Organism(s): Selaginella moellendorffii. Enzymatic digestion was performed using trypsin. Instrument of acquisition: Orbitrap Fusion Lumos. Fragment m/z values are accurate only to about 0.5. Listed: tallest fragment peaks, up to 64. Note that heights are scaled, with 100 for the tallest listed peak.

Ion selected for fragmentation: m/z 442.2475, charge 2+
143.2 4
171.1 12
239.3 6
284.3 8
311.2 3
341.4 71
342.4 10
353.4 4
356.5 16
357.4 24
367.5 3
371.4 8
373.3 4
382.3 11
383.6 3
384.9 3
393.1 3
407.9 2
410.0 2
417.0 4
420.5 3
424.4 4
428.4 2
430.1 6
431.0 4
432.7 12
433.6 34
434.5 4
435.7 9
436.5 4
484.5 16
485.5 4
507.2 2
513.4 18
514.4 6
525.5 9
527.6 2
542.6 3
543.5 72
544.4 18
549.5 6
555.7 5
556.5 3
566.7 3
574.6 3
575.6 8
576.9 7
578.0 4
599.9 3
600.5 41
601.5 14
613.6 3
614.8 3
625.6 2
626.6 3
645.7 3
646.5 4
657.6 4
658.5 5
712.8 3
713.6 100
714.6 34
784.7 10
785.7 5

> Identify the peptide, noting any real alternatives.
VALSGDPPK, very strong, 99%

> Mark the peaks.
143.2 = a2 | 171.1 = b2 | 284.3 = b3 | 341.4 = y3 | 353.4 = b4-H2O | 357.4 = y7^2 | 371.4 = b4 | 428.4 = b5 | 433.6 = parent-H2O^2 | 513.4 = y5 | 514.4 = y5 isotope | 525.5 = b6-H2O | 543.5 = b6 | 544.4 = b6 isotope | 600.5 = y6 | 601.5 = y6 isotope | 713.6 = y7 | 714.6 = y7 isotope | 784.7 = y8 | 785.7 = y8 isotope

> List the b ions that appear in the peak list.
b2, b3, b4, b5 and b6.

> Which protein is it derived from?
Ubiquitin carboxyl-terminal hydrolase (SELMODRAFT_86216, D8R6K7), residues 760 to 768; it is shared, with other genes numbering 1.

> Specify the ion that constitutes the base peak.
The peak at m/z 713.6 is assigned to y7, which represents the last 7 residues (LSGDPPK), charge 1+.